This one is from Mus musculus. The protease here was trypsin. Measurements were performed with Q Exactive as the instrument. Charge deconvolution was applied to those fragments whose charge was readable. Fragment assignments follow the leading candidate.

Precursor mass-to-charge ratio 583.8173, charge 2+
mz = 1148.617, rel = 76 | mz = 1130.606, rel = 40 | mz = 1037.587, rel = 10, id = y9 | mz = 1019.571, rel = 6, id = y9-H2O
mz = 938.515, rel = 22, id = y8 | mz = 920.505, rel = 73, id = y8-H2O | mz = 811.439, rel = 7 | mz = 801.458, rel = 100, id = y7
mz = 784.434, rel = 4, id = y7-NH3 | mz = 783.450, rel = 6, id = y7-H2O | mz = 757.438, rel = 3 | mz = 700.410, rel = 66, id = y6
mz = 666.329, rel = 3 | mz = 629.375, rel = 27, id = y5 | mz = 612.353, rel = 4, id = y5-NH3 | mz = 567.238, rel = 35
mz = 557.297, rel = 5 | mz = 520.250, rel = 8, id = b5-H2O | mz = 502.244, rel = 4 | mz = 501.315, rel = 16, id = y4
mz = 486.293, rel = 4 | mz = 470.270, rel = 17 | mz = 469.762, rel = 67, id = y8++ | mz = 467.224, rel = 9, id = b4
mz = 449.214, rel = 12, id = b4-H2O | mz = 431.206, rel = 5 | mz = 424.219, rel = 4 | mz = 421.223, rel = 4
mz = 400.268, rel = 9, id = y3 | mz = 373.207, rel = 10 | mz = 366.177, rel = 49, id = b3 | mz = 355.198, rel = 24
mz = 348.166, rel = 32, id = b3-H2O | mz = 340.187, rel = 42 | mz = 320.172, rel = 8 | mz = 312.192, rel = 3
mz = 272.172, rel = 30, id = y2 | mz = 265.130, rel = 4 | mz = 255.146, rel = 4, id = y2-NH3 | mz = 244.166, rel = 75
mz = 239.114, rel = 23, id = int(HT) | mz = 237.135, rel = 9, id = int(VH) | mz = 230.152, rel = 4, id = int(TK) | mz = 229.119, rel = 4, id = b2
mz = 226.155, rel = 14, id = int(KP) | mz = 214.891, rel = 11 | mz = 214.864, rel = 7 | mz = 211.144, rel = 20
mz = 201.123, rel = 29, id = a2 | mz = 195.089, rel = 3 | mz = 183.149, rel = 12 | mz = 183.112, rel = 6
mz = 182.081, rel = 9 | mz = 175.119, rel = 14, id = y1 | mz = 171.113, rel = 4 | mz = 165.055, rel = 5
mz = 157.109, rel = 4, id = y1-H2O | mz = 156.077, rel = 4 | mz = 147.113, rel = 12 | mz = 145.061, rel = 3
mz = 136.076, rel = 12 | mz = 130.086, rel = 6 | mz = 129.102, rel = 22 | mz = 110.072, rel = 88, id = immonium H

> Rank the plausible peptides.
EVHTAQTKPR
ID confidence: 99%
Other possibilities: none found

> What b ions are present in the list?
b2, b3 and b4.

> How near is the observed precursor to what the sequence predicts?
The deviation from the calculated m/z of 583.8175 is -0.3 ppm.